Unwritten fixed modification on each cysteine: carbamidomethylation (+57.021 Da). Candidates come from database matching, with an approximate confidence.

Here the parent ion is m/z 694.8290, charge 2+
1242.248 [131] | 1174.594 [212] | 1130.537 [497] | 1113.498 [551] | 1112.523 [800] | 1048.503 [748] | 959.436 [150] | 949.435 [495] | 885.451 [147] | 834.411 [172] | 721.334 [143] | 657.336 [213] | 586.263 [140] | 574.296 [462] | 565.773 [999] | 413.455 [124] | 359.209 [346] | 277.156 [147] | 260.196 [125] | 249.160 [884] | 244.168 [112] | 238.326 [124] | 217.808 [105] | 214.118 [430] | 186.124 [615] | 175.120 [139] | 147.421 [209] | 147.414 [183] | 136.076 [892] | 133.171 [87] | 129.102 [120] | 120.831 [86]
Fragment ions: 175.120 [y1 +R], 359.209 [y3 +PS], 574.296 [y5 +SQ], 721.334 [y6 +M[Oxidation]], 834.411 [y7 +L], 949.435 [y8 +D], 1112.523 [y9 +Y], 277.156 [b2 +LY], 657.336 [y6-CH4SO], 885.451 [y8-CH4SO], 249.160 [a2], 136.076 [Imm-Y]
Plausible peptides:
1. LYYDLM[Oxidation]SQPSR [0.99]
Molecular formula: C61H93N15O20S
Calculated monoisotopic mass: 1387.6442 Da
Error: -0.5 ppm
Intensity explained: 46%
From protein: Glutathione S-transferase theta-1-like (LOC113501724, A0A7E5WE58)
Position in protein: 5-15
Organism: Trichoplusia ni
Measured neutral mass: 1387.643 Da

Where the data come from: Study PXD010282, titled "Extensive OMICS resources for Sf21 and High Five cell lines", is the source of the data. Species in the dataset: Spodoptera frugiperda and Trichoplusia ni. Enzyme: trypsin. Processing: isotope clusters collapsed and converted to charge 1; other peaks left as measured.